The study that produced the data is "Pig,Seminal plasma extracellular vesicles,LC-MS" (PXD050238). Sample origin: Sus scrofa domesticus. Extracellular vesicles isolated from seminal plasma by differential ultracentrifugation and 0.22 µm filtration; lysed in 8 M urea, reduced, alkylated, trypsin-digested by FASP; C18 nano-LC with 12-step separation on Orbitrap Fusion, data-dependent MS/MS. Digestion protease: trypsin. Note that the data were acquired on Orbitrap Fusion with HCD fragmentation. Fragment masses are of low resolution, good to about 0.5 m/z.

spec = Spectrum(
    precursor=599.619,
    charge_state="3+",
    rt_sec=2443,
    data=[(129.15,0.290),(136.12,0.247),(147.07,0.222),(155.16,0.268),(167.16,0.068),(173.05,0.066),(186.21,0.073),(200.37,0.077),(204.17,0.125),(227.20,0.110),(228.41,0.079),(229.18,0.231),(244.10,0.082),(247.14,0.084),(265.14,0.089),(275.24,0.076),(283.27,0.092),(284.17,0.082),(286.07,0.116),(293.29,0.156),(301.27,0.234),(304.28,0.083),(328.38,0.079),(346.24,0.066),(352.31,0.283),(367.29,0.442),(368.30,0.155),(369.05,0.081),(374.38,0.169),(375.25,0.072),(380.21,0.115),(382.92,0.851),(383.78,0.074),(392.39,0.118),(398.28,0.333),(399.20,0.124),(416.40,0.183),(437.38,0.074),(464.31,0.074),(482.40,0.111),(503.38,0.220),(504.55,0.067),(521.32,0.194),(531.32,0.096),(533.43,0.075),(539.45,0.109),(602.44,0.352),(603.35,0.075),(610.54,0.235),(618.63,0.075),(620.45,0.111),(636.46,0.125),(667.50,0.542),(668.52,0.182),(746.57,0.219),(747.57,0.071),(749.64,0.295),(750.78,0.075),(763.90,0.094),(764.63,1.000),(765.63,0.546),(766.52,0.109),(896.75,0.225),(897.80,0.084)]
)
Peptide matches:
1. EYVEVQDGLPGAGN[+0.9840]YGK - very high, 98%
Molecular formula: C79H117N19O29
Explained intensity: 54%
Bonds covered: 12 of 16
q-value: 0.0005
Measured neutral mass: 1795.835 Da
Order taken from the database: E1-Y2, Q6-L9
Peaks accounted for: 147.07 is y1, 204.17 is y2, 367.29 is y3, 482.40 is y4, 539.45 is y5, 610.54 is y6, 667.50 is y7, 764.63 is y8, 382.92 is y8²⁺, 293.29 is b2, 392.39 is b3, 521.32 is b4, 620.45 is b5, 186.21 is y2-H2O, 464.31 is y4-H2O, 275.24 is b2-H2O, 503.38 is b4-H2O, 602.44 is b5-H2O, 136.12 is immonium Y, 368.30 is y3 13C, 504.55 is b4-H2O 13C, 603.35 is b5-H2O 13C, 668.52 is y7 13C, 765.63 is y8 13C